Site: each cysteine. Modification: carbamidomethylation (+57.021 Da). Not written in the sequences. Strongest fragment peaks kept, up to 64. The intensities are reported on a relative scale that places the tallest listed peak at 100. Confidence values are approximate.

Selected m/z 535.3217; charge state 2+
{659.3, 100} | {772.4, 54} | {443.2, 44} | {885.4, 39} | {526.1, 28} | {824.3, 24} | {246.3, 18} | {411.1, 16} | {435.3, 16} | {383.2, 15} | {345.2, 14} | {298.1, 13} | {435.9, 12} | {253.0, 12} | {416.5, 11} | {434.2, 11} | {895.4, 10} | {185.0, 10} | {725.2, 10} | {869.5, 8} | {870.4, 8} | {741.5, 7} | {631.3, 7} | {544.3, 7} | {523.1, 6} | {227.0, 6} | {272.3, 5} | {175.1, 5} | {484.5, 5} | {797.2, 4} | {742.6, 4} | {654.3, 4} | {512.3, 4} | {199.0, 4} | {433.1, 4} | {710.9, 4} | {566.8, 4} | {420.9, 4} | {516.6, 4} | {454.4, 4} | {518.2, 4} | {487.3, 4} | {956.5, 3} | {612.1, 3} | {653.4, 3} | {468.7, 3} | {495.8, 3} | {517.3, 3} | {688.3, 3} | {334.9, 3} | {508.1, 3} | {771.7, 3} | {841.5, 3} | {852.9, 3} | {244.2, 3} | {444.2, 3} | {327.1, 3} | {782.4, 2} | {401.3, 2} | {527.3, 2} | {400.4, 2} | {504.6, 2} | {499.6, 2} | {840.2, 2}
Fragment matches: y1 175.1, b2 185.0, y2 246.3, b3 298.1, y3-18 327.1, y3 345.2, a4 383.2, b4 411.1, y8-18^2 434.2, y8^2 443.2, y5 544.3, b6 654.3, y6 659.3, b7 725.2, y7 772.4, b8 824.3, y8 885.4, b9 895.4, y9 956.5
Proposed sequence: LALIDQAVAR (99%)
Calculated mass: 1068.6291 Da
Precursor error: -0.3 ppm
Matched intensity: 63%
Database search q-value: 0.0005
Precursor neutral mass: 1068.629 Da
Residues whose order the peaks leave open: none

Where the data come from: Organism: Oryza sativa. Protease for the digest: trypsin. The mass spectrometer was LTQ Orbitrap. Expect fragment mass errors of up to 0.5 m/z.